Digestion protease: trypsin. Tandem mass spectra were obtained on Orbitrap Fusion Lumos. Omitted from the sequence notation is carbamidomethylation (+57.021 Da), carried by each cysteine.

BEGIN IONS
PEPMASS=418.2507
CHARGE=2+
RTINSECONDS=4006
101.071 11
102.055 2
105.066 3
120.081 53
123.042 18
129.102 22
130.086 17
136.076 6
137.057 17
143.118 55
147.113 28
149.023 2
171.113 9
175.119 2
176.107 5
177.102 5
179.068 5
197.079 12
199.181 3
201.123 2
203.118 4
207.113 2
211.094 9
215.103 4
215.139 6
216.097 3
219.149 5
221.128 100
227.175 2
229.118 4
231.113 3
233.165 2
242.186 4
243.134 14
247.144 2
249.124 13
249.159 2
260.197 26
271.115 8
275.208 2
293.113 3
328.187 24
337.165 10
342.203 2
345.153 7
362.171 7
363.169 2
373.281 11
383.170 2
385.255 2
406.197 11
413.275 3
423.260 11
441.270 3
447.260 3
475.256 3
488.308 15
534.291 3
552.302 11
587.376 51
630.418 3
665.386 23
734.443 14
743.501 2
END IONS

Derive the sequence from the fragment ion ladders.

The precursor's neutral mass is 834.487 Da, given m/z 418.2507 and charge 2+.

y series, read from the C-terminus, starting from water plus a proton (19.018):
y1 147.113: +128.095 = K
y2 260.197: +113.084 = L/I
y3 373.281: +113.084 = L/I
y4 488.308: +115.027 = D
y5 587.376: +99.068 = V
y6 734.443: +147.067 = F
From the final y ion to the whole peptide (MH+): 101.05 = T

The matched peptide reads TFVDLLK and has a calculated mass of 834.485 Da. These steps cannot tell L from I.

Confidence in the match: 0.99
Assigned peaks: 120.081 is imm(F) | 129.102 is y1-H2O | 130.086 is y1-NH3 | 147.113 is y1 | 199.181 is int(LL-CO) | 201.123 is int(DL-CO) | 215.103 is int(VD) | 219.149 is int(FV-CO) | 221.128 is a2 | 227.175 is int(LL) | 229.118 is int(DL) | 231.113 is b2-H2O | 242.186 is y2-H2O | 247.144 is int(FV) | 249.124 is b2 | 260.197 is y2 | 328.187 is int(VDL) | 342.203 is int(DLL) | 362.171 is int(FVD) | 373.281 is y3 | 441.270 is int(VDLL) | 475.256 is int(FVDL) | 488.308 is y4 | 587.376 is y5 | 734.443 is y6